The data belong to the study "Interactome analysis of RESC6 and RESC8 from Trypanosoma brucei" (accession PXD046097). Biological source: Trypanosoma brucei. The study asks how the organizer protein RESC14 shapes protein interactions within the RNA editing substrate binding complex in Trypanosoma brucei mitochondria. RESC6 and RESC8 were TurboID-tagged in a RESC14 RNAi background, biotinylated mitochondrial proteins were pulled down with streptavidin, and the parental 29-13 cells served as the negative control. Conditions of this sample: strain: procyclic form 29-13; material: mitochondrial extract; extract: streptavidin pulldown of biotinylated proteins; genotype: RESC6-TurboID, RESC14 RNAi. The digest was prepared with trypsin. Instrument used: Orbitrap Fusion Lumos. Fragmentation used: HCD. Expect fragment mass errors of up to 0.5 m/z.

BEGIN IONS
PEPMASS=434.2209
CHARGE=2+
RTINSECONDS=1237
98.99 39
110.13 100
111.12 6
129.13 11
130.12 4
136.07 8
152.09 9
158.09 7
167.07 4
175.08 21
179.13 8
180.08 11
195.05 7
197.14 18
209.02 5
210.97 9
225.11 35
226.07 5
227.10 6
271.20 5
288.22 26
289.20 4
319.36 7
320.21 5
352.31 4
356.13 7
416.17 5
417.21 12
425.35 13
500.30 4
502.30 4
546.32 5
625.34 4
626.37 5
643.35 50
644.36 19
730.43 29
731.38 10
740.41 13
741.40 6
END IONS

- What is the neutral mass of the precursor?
  The expression (m/z − 1.00728) × 2 evaluates to 866.427 Da.

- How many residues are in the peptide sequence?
  The peptide is 7 residues long.

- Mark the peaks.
  158.09 is y1-NH3 | 175.08 is y1 | 197.14 is a2 | 225.11 is b2 | 271.20 is y2-NH3 | 288.22 is y2 | 417.21 is y3 | 425.35 is precursor-H2O++ | 546.32 is y4 | 625.34 is y5-H2O | 626.37 is y5-NH3 | 643.35 is y5 | 644.36 is y5 isotope | 730.43 is y6 | 731.38 is y6 isotope

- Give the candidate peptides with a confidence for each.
  HSPEELR
Confidence: 99%
Not ruled out: none close

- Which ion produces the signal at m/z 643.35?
  The ion at m/z 643.35 is y5, corresponding to the last 5 residues (PEELR), charge 1+.

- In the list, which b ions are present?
  b2.